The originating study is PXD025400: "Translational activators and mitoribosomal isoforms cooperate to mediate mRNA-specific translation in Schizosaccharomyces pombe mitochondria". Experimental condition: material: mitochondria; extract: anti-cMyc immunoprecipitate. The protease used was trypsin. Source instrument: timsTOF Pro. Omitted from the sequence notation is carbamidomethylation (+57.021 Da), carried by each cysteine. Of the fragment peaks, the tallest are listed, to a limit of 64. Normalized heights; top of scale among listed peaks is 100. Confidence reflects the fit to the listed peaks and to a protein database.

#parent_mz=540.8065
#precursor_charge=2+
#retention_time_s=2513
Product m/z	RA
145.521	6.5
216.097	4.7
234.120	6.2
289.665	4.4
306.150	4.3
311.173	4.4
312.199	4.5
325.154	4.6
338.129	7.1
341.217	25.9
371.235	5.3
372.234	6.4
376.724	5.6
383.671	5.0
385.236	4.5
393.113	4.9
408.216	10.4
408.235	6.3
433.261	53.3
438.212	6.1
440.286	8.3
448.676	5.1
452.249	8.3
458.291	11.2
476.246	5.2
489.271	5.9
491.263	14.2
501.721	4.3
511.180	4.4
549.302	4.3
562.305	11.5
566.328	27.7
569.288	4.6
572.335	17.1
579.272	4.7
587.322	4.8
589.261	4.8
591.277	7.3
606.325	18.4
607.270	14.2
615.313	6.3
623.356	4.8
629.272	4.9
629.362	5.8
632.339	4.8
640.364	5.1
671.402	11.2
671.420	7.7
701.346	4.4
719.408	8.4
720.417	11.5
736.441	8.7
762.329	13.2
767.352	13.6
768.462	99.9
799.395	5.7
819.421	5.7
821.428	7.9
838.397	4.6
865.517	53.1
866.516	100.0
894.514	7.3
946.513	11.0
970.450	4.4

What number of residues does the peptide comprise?
Residues: 10.

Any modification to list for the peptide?
No, none.

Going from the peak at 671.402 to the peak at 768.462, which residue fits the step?
The distance between the peaks is 97.060, which fits the residue mass of proline (P), 97.053.

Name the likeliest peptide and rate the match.
#1 TNPPVNPTIK | secure, 99%

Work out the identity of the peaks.
ion	m/z
y4	458.291
y5	572.335
y6	671.402
y7	768.462
y8	865.517
y8 2+	433.261
b2	216.097
b8	821.428
y4-H2O	440.286
b5-H2O	491.263
int(PVN)	311.173
int(PPVNPT)	606.325

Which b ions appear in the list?
b2 and b8.

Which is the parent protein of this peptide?
Probable Rho-GTPase-activating protein 7 (rga7, O94466), residues 349 to 358.

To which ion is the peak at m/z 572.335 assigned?
m/z 572.335 is y5: the last 5 residues (NPTIK), charge 1+.